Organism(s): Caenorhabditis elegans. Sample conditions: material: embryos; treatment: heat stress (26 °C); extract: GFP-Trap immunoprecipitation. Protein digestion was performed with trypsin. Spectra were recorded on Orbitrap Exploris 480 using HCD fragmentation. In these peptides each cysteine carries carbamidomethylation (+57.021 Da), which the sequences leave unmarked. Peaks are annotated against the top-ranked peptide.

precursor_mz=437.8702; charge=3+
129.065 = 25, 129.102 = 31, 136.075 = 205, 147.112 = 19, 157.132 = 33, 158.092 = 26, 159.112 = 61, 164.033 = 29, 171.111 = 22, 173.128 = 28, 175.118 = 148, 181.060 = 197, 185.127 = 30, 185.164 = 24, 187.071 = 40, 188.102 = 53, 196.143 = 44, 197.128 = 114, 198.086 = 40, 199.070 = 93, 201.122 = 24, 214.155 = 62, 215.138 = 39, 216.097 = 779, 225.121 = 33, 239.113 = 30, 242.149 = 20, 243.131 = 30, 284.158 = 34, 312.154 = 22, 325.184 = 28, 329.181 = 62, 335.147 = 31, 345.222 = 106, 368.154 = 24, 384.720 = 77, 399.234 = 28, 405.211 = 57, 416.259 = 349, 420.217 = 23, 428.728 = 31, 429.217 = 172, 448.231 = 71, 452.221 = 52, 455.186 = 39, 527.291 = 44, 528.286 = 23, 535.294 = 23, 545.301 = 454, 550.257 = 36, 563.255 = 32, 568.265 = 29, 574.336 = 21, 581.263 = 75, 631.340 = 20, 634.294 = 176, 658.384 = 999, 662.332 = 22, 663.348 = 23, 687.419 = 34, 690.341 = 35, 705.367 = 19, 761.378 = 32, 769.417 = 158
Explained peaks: immonium Y (136.075); y_1-NH3 (158.092); y_1 (175.118); b_2 (239.113); b_3 (368.154); y_6²⁺ (429.217); y_3 (452.221); b_4 (455.186); b_5-H2O (550.257); y_4-H2O (563.255); b_5 (568.265); y_4 (581.263)
Top hit: THESLYENYR (confidence 0.99)
PTMs: none
Elemental formula: C57H82N16O20
Monoisotopic mass: 1310.5891 Da
Precursor error: -0.3 ppm
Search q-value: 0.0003
Protein: Septin-type G domain-containing protein (unc-61, Q8I4C9)
Neutral mass: 1310.589 Da